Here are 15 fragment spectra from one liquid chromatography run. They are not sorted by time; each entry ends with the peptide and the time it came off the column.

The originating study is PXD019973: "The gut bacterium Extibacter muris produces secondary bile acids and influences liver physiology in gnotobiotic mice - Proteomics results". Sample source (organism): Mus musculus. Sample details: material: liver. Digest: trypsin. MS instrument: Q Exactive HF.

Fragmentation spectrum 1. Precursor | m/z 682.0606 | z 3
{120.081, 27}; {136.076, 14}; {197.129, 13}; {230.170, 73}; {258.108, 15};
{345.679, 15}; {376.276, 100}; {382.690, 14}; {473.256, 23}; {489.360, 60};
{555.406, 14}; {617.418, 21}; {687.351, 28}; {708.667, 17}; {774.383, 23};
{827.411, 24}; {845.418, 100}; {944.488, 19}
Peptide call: (+229.16)-DQVDSAVQELLQLK(+229.16) - confident, 99%
Peak assignments: 376.276 y1, 489.360 y2, 617.418 y3, 473.256 b2, 687.351 b4, 774.383 b5, 845.418 b6, 944.488 b7, 827.411 b6-H2O, 258.108 int QE, 230.170 cleaved tag
RT: 107.8 min

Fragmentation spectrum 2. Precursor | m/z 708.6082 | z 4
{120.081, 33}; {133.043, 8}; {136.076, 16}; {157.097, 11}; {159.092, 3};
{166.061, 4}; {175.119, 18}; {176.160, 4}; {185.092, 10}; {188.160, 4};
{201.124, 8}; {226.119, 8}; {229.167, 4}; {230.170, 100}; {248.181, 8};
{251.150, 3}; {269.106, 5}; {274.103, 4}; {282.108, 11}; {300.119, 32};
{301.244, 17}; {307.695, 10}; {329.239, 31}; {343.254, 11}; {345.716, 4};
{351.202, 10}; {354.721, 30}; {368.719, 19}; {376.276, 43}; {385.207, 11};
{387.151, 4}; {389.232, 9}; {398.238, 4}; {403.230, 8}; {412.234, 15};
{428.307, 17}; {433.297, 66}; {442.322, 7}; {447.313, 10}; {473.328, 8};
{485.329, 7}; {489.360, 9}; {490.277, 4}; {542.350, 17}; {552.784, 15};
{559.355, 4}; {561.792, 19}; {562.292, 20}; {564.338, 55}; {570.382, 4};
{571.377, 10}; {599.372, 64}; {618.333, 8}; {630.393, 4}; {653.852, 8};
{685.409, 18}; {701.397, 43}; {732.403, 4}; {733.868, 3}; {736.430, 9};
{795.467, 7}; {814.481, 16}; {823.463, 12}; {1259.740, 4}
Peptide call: (+229.16)-VVGGGHSPSDIAC(+57.02)TDGFMIHMGK(+229.16) - confident, 99%
Peak assignments: 376.276 y1, 433.297 y2, 564.338 y3, 701.397 y4, 351.202 y4 2+, 814.481 y5, 329.239 b1, 428.307 b2, 485.329 b3, 542.350 b4, 599.372 b5, 736.430 b6, 368.719 b6 2+, 823.463 b7, 412.234 b7 2+, 561.792 b10 2+, 618.333 b11 2+, 653.852 b12 2+, 733.868 b13 2+, 403.230 b7-H2O 2+, 552.784 b10-H2O 2+, 301.244 a1, 571.377 a5, 795.467 a7, 157.097 int VG, 185.092 int SP, 251.150 int IH, 269.106 int HM, 274.103 int TDG, 282.108 int PSD-H2O, 300.119 int PSD, 387.151 int SPSD, 120.081 Imm-F, 133.043 Imm-C(cam), 230.170 cleaved tag, 562.292 b10 2+ isotope
RT: 73.5 min

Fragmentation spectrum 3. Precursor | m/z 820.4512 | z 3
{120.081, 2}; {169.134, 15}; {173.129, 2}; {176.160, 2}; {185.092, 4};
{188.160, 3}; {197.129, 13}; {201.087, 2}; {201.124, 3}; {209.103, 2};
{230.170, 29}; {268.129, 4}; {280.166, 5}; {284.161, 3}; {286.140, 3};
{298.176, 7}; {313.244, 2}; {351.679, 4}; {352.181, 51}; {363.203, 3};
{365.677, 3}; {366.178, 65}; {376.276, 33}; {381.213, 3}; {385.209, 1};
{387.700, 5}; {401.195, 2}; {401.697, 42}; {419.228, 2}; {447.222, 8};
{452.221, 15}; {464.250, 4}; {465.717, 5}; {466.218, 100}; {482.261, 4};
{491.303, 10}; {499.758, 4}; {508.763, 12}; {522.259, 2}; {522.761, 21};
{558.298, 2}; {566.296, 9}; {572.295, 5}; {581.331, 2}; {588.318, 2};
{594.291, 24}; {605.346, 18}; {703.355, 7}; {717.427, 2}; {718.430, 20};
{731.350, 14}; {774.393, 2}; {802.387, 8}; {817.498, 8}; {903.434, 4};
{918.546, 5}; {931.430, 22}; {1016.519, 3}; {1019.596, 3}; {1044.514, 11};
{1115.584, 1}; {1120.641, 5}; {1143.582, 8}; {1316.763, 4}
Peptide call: (+229.16)-GC(+57.02)FHAEIVPVTTTVLNDK(+229.16) - confident, 99%
Peak assignments: 376.276 y1, 491.303 y2, 605.346 y3, 718.430 y4, 817.498 y5, 918.546 y6, 1019.596 y7, 1120.641 y8, 1316.763 y10, 447.222 b2, 594.291 b3, 731.350 b4, 366.178 b4 2+, 802.387 b5, 401.697 b5 2+, 931.430 b6, 466.218 b6 2+, 1044.514 b7, 522.761 b7 2+, 1143.582 b8, 572.295 b8 2+, 588.318 y3-NH3, 419.228 a2, 566.296 a3, 703.355 a4, 774.393 a5, 903.434 a6, 1016.519 a7, 1115.584 a8, 169.134 int VP-CO, 173.129 int VT-CO, 197.129 int VP, 201.087 int AE, 201.124 int VT, 209.103 int HA, 280.166 int PVT-H2O, 298.176 int PVT, 120.081 Imm-F, 230.170 cleaved tag
RT: 77.2 min

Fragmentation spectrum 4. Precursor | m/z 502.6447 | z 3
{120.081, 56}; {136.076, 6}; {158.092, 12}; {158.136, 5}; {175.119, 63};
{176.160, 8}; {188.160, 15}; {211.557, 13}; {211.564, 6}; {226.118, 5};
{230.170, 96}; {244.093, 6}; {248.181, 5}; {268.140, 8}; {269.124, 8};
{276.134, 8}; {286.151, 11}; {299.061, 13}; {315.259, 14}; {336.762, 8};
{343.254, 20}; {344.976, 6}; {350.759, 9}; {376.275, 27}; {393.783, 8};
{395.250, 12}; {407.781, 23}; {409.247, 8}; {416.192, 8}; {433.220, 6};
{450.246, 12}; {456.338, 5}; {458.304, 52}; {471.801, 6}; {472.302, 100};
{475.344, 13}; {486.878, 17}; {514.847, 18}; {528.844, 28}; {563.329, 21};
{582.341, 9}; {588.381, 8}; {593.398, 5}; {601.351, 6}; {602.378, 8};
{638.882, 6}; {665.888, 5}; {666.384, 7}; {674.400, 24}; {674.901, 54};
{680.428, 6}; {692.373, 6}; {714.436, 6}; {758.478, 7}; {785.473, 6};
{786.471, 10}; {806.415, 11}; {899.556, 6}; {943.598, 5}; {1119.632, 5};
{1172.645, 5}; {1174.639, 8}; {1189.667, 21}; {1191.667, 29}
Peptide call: (+229.16)-LK(+229.16)NELFQR - confident, 99%
Peak assignments: 175.119 y1, 450.246 y3, 563.329 y4, 692.373 y5, 806.415 y6, 582.341 y7 2+, 343.254 b1, 350.759 b2 2+, 407.781 b3 2+, 943.598 b4, 472.302 b4 2+, 528.844 b5 2+, 602.378 b6 2+, 158.092 y1-NH3, 286.151 y2-NH3, 433.220 y3-NH3, 315.259 a1, 244.093 int NE, 276.134 int FQ, 601.351 int K(+229.16)NE, 714.436 int K(+229.16)NEL, 120.081 Imm-F, 230.170 cleaved tag
RT: 58.2 min

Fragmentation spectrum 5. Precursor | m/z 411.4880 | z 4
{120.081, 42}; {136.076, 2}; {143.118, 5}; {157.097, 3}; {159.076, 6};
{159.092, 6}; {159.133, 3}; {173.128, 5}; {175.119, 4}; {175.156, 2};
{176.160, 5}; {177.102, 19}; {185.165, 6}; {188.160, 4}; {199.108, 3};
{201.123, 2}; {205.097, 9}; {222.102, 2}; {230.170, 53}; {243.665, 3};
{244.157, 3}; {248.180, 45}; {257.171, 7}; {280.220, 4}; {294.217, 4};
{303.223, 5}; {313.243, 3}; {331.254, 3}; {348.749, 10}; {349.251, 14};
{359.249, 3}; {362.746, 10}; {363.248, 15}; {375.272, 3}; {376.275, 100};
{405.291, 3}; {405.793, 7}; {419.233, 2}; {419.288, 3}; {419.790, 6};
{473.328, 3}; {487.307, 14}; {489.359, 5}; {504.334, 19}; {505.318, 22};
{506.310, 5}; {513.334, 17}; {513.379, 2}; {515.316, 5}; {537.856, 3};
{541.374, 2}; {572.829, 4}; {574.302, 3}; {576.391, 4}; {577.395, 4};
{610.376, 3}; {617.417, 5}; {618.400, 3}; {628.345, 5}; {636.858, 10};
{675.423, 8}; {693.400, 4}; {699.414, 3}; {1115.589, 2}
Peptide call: (+229.16)-TGVIQDTWHK(+229.16) - confident, 98%
Peak assignments: 376.275 y1, 513.334 y2, 257.171 y2 2+, 699.414 y3, 487.307 b3, 359.249 y1-NH3, 303.223 a1, 159.092 Imm-W, 230.170 cleaved tag
RT: 44.7 min

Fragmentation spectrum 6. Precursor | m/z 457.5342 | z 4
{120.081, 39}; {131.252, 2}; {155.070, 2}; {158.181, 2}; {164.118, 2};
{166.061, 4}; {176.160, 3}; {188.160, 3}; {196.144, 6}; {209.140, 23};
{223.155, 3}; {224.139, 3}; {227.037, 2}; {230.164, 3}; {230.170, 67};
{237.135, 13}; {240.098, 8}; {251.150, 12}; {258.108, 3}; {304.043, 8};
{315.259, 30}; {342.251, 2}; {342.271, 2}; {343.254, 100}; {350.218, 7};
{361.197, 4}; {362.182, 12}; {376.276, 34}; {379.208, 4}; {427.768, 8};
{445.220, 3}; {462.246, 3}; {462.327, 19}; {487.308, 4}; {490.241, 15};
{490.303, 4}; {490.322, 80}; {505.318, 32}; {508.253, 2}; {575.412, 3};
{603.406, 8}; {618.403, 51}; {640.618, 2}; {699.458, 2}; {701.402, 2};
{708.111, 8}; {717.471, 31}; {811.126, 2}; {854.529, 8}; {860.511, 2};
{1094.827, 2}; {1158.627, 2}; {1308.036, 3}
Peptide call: (+229.16)-LFLEQIHVLEK(+229.16) - confident, 99%
Peak assignments: 376.276 y1, 505.318 y2, 618.403 y3, 717.471 y4, 854.529 y5, 427.768 y5 2+, 343.254 b1, 490.322 b2, 603.406 b3, 860.511 b5, 487.308 y2-H2O, 699.458 y4-H2O, 315.259 a1, 462.327 a2, 575.412 a3, 209.140 int HV-CO, 223.155 int IH-CO, 237.135 int HV, 240.098 int EQ-H2O, 251.150 int IH, 258.108 int EQ, 350.218 int IHV, 379.208 int QIH, 508.253 int EQIH, 120.081 Imm-F, 230.170 cleaved tag
RT: 89.1 min

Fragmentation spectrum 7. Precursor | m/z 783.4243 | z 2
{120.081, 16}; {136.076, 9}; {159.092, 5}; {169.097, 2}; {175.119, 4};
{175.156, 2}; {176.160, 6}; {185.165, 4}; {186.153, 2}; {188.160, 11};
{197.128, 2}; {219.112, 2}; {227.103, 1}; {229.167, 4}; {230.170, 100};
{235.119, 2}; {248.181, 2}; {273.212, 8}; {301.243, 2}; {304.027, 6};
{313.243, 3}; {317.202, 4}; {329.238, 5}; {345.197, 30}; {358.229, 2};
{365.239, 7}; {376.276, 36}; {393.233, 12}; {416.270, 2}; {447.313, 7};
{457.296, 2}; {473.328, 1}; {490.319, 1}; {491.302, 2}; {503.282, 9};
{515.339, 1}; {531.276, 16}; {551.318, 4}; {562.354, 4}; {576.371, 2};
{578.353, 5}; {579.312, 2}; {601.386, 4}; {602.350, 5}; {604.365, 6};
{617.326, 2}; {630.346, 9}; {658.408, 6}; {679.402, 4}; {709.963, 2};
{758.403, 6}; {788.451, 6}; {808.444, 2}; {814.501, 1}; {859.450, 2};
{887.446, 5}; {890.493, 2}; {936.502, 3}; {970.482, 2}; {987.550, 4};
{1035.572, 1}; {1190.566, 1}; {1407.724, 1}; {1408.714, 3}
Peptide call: (+229.16)-DWVQETMAK(+229.16) - confident, 99%
Peak assignments: 376.276 y1, 447.313 y2, 578.353 y3, 679.402 y4, 808.444 y5, 936.502 y6, 1035.572 y7, 345.197 b1, 531.276 b2, 630.346 b3, 758.403 b4, 887.446 b5, 1190.566 b8, 970.482 b6-H2O, 317.202 a1, 503.282 a2, 602.350 a3, 859.450 a5, 159.092 Imm-W, 230.170 cleaved tag
RT: 71.2 min

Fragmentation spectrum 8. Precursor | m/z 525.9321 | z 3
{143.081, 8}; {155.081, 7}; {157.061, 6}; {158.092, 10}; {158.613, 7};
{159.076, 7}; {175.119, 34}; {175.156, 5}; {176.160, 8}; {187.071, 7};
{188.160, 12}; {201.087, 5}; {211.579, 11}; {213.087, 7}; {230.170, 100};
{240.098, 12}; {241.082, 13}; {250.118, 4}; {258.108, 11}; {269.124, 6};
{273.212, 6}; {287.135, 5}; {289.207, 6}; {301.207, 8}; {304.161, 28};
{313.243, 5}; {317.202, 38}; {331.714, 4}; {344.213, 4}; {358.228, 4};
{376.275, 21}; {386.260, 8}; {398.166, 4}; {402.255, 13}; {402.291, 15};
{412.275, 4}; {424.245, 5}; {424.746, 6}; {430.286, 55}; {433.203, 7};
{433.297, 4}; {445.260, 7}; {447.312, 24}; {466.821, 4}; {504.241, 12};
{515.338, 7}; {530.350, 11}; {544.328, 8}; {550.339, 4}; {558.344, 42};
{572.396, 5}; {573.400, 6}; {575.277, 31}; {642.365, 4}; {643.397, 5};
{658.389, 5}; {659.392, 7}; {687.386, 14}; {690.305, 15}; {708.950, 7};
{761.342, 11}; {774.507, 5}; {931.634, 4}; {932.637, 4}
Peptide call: (+229.16)-SLQEQADAAEER - confident, 99%
Peak assignments: 175.119 y1, 304.161 y2, 433.203 y3, 504.241 y4, 575.277 y5, 690.305 y6, 761.342 y7, 317.202 b1, 430.286 b2, 558.344 b3, 687.386 b4, 158.092 y1-NH3, 287.135 y2-NH3, 412.275 b2-H2O, 289.207 a1, 402.291 a2, 530.350 a3, 659.392 a4, 143.081 int AA, 159.076 int AD-CO, 187.071 int AD, 201.087 int AE, 240.098 int QE-H2O, 258.108 int QE, 230.170 cleaved tag
RT: 40.7 min

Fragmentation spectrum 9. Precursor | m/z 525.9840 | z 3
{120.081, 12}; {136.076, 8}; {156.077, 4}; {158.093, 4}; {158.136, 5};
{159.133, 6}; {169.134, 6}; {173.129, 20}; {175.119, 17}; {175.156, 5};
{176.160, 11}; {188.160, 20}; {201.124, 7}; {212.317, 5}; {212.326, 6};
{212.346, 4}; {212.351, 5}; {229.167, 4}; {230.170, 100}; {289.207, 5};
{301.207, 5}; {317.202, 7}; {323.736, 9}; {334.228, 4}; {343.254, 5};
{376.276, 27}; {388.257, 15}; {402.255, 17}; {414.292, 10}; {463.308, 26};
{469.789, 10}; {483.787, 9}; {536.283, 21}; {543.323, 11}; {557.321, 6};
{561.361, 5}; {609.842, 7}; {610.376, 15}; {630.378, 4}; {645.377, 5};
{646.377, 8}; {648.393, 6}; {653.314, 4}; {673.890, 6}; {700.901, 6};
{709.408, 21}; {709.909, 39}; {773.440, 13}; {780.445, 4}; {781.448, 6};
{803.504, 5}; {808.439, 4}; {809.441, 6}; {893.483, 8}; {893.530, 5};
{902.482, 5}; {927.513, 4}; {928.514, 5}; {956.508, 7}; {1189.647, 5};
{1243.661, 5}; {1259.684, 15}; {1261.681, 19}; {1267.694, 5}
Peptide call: (+229.16)-SK(+229.16)EYFSK(+229.16) - confident, 99%
Peak assignments: 376.276 y1, 463.308 y2, 610.376 y3, 773.440 y4, 902.482 y5, 630.378 y6 2+, 317.202 b1, 803.504 b3, 402.255 b3 2+, 483.787 b4 2+, 557.321 b5 2+, 289.207 a1, 120.081 Imm-F, 136.076 Imm-Y, 230.170 cleaved tag
RT: 47.2 min

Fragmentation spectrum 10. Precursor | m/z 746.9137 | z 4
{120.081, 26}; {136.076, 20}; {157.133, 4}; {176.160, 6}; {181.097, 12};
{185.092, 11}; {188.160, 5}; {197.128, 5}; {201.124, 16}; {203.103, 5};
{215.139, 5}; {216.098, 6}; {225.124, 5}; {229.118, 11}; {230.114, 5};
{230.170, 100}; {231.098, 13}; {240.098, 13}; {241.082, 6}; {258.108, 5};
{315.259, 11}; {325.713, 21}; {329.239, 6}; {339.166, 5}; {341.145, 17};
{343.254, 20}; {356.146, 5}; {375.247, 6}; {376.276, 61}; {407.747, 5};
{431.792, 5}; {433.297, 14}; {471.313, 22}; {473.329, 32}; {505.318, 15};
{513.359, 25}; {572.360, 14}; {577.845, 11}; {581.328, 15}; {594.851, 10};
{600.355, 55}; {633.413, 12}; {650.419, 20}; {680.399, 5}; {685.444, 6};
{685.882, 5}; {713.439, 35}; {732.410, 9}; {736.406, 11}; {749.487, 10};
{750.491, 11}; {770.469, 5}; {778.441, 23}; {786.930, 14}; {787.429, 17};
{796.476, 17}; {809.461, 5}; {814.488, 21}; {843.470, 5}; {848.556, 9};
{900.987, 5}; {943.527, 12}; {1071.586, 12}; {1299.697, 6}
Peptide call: (+229.16)-IQEITEQLDITTSEYEK(+229.16)EK(+229.16) - confident, 99%
Peak assignments: 376.276 y1, 505.318 y2, 431.792 y3 2+, 577.845 y5 2+, 685.882 y7 2+, 736.406 y8 2+, 786.930 y9 2+, 843.470 y10 2+, 900.987 y11 2+, 343.254 b1, 471.313 b2, 600.355 b3, 713.439 b4, 814.488 b5, 943.527 b6, 1071.586 b7, 1299.697 b9, 796.476 b5-H2O, 315.259 a1, 572.360 a3, 685.444 a4, 185.092 int TT-H2O, 197.128 int IT-H2O, 201.124 int LD-CO, 203.103 int TT, 215.139 int IT, 229.118 int LD, 230.114 int QE-CO, 231.098 int TE, 240.098 int QE-H2O, 258.108 int QE, 136.076 Imm-Y, 230.170 cleaved tag, 787.429 y9 2+ isotope
RT: 92.7 min

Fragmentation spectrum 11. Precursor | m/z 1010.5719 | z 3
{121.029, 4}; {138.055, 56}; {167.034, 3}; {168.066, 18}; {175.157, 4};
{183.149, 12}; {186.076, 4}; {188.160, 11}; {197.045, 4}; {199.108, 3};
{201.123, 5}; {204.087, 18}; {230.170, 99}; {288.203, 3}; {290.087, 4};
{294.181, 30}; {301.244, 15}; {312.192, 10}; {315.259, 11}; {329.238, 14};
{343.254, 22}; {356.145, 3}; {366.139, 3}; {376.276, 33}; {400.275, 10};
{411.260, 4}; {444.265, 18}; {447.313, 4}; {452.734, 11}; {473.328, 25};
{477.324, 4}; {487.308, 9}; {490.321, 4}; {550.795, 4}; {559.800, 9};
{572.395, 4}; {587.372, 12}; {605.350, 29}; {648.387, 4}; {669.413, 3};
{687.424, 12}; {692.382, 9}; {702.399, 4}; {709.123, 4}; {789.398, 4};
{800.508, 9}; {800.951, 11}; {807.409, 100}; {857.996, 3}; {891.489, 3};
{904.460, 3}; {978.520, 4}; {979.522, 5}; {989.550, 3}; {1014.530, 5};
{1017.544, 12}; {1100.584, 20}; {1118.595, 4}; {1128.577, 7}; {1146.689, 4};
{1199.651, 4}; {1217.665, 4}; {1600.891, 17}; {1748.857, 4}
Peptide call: (+229.16)-LFDSDPITVVLPEEVSK(+229.16)DNPK(+229.16) - confident, 99%
Peak assignments: 376.276 y1, 473.328 y2, 587.372 y3, 702.399 y4, 1146.689 y6, 1600.891 y10, 800.951 y10 2+, 343.254 b1, 490.321 b2, 605.350 b3, 692.382 b4, 807.409 b5, 904.460 b6, 1017.544 b7, 1118.595 b8, 1217.665 b9, 789.398 b5-H2O, 1100.584 b8-H2O, 1199.651 b9-H2O, 315.259 a1, 989.550 a7, 201.123 int TV, 294.181 int PIT-H2O, 312.192 int PIT, 356.145 int PEE, 411.260 int PITV, 230.170 cleaved tag
RT: 97.6 min

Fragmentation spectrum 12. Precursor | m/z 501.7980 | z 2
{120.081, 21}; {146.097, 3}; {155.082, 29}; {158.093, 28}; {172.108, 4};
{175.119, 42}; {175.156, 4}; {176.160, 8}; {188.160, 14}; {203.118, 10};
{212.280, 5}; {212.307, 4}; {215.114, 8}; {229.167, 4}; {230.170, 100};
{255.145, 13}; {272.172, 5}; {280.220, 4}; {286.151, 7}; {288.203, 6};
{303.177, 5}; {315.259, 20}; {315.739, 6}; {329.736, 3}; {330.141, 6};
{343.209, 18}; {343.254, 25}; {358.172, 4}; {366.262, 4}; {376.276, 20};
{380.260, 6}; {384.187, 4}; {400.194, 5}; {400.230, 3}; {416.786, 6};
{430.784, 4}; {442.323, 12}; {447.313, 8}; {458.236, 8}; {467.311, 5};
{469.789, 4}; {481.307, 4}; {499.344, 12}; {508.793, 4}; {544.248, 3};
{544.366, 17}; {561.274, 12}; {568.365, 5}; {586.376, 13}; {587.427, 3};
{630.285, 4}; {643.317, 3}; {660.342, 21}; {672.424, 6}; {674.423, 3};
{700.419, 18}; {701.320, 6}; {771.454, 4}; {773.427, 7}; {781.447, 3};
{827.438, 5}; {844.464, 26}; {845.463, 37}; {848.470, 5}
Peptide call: (+229.16)-IVGSNAGR - confident, 99%
Peak assignments: 175.119 y1, 303.177 y3, 561.274 y6, 660.342 y7, 343.254 b1, 442.323 b2, 499.344 b3, 586.376 b4, 700.419 b5, 771.454 b6, 158.093 y1-NH3, 215.114 y2-NH3, 286.151 y3-NH3, 400.194 y4-NH3, 544.248 y6-NH3, 643.317 y7-NH3, 568.365 b4-H2O, 315.259 a1, 672.424 a5, 330.141 int GSNA, 358.172 int VGSN, 230.170 cleaved tag
RT: 30.1 min

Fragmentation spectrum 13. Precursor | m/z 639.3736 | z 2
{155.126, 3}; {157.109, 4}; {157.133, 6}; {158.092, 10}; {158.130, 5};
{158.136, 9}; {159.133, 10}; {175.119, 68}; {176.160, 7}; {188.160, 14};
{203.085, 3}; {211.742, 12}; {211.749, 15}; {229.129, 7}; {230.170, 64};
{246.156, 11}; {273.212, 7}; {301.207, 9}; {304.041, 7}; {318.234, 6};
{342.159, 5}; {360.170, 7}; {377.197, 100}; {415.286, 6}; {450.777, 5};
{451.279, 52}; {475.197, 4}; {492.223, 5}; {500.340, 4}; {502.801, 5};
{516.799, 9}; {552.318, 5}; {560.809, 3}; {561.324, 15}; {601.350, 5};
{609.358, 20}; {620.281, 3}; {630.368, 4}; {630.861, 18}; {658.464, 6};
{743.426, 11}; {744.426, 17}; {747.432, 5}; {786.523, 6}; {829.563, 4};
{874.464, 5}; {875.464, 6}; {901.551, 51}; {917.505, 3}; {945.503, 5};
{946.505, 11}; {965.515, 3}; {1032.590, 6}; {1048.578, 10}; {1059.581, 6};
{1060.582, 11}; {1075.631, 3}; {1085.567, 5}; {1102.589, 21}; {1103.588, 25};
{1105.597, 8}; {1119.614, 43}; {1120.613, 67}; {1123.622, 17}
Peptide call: (+229.16)-AK(+229.16)QDMAR - confident, 99%
Peak assignments: 175.119 y1, 246.156 y2, 377.197 y3, 492.223 y4, 620.281 y5, 301.207 b1, 658.464 b2, 786.523 b3, 901.551 b4, 451.279 b4 2+, 1032.590 b5, 516.799 b5 2+, 552.318 b6 2+, 157.109 y1-H2O, 158.092 y1-NH3, 229.129 y2-NH3, 360.170 y3-NH3, 475.197 y4-NH3, 273.212 a1, 630.368 p-H2O 2+, 630.861 p-NH3 2+, 203.085 int MA, 601.350 int K(+229.16)QD, 230.170 cleaved tag
RT: 24.1 min

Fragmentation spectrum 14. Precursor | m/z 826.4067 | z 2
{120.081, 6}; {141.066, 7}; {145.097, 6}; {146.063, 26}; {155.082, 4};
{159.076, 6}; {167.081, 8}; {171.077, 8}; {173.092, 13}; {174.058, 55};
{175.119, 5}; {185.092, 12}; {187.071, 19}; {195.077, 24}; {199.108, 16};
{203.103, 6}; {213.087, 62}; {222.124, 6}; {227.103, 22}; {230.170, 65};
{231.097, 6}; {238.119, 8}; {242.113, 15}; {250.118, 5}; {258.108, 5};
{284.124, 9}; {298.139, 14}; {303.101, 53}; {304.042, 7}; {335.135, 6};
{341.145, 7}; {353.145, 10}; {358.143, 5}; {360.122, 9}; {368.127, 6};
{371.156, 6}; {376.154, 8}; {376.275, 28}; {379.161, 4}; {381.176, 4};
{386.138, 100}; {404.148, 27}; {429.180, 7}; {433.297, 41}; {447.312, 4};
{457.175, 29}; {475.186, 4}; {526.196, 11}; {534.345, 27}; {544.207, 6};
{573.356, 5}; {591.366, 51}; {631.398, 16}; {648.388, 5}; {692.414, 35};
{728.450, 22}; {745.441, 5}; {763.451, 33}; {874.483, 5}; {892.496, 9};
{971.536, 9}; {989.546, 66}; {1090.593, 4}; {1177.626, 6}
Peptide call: (+42.01)-METASTPEATGTGK(+229.16) - confident, 99%
Peak assignments: 376.275 y1, 433.297 y2, 534.345 y3, 591.366 y4, 692.414 y5, 763.451 y6, 892.496 y7, 989.546 y8, 1090.593 y9, 1177.626 y10, 174.058 b1, 303.101 b2, 404.148 b3, 475.186 b4, 573.356 y4-H2O, 745.441 y6-H2O, 874.483 y7-H2O, 971.536 y8-H2O, 386.138 b3-H2O, 457.175 b4-H2O, 544.207 b5-H2O, 146.063 a1, 376.154 a3, 141.066 int AS-H2O, 145.097 int TA-CO, 155.082 int TA-H2O, 159.076 int AS, 173.092 int TA, 199.108 int TP, 203.103 int ET-CO, 213.087 int ET-H2O, 227.103 int PE, 231.097 int ET, 298.139 int PEA, 230.170 cleaved tag
RT: 53.5 min

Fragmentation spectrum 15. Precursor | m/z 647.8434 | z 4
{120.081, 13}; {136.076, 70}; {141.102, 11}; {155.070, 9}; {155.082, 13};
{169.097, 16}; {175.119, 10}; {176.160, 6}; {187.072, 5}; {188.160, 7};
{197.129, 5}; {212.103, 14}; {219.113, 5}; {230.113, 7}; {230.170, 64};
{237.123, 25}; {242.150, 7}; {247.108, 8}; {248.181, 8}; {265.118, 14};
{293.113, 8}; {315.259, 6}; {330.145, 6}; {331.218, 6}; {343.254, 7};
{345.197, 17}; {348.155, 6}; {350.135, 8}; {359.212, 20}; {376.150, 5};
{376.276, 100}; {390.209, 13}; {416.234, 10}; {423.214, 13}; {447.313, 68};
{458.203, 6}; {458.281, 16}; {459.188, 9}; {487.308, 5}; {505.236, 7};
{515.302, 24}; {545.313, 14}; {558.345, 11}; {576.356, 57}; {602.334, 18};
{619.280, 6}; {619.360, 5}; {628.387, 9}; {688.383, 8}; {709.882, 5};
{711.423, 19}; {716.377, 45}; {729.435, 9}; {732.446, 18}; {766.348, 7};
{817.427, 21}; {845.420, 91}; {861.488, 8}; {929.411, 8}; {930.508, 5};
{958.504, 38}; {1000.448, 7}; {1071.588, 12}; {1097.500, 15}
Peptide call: (+229.16)-EVSGNELIQTYTYEGVEAK(+229.16) - confident, 99%
Peak assignments: 376.276 y1, 447.313 y2, 576.356 y3, 732.446 y5, 861.488 y6, 359.212 b1, 458.281 b2, 545.313 b3, 602.334 b4, 716.377 b5, 845.420 b6, 958.504 b7, 1071.588 b8, 558.345 y3-H2O, 331.218 a1, 688.383 a5, 817.427 a6, 930.508 a7, 187.072 int EG, 212.103 int QT-H2O, 230.113 int QT, 237.123 int TY-CO, 242.150 int IQ, 247.108 int TY-H2O, 265.118 int TY, 293.113 int YE, 350.135 int YEG, 136.076 Imm-Y, 230.170 cleaved tag
RT: 82.5 min